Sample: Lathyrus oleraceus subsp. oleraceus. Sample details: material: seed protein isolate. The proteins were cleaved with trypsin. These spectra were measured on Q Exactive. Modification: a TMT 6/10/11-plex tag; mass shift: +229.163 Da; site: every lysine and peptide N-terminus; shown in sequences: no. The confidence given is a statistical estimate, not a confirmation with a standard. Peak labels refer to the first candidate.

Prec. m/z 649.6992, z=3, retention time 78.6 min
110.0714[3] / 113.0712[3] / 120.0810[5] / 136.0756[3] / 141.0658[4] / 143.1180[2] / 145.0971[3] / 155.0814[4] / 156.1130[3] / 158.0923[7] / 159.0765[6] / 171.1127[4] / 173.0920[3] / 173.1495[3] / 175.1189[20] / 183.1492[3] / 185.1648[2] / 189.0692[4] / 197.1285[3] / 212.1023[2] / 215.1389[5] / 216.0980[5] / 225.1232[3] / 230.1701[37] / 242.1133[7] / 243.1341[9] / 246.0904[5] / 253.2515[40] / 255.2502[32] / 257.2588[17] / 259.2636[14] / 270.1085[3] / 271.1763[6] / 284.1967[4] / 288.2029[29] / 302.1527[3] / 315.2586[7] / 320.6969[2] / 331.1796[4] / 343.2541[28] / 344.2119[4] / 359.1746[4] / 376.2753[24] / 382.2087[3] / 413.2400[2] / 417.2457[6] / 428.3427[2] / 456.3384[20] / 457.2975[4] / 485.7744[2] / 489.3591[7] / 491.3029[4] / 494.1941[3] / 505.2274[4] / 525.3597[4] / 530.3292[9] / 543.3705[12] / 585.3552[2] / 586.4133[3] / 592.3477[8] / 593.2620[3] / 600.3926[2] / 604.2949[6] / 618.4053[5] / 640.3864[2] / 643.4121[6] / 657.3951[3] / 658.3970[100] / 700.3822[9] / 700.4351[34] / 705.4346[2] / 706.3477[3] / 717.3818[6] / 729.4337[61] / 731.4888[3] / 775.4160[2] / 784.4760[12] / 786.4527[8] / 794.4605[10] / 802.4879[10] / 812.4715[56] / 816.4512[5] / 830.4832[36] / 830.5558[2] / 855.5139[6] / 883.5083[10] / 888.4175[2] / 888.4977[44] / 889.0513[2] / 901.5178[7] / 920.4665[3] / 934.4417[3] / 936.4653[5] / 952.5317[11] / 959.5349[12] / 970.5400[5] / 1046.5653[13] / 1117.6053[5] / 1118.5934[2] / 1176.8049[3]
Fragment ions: 175.12 y1, 288.20 y2, 417.25 y3, 530.33 y4, 643.41 y5, 700.44 y6, 888.50 y8, 959.53 y9, 1046.57 y10, 1117.61 y11, 343.25 b1, 456.34 b2, 543.37 b3, 658.40 b4, 729.43 b5, 830.48 b6, 901.52 b7, 158.09 y1-NH3, 271.18 y2-NH3, 525.36 b3-H2O, 640.39 b4-H2O, 812.47 b6-H2O, 883.51 b7-H2O, 970.54 b8-H2O, 315.26 a1, 428.34 a2, 802.49 a6, 141.07 int(AS-H2O), 143.12 int(GL-CO), 145.10 int(AT-CO), 155.08 int(AT-H2O), 159.08 int(AS), 171.11 int(GL), 173.09 int(AT), 189.07 int(GM), 215.14 int(IE-CO), 216.10 int(SAG), 225.12 int(IE-H2O), 243.13 int(IE), 246.09 int(GMG), 284.20 int(GLI), 302.15 int(MGL), 359.17 int(GMGL), 413.24 int(GLIE), 230.17 tag ion
Best match: LISDATASAGMGLIELR (confidence 0.99)
Mods: only the fixed ones; Formula: C81[13C]4H148N21[15N]O27S; Explained intensity: 66%; Protein match: Prohibitin (KIW84_056413, A0A9D4X0K8); Organism: Pisum sativum; Stretches of unproven order: G10-M11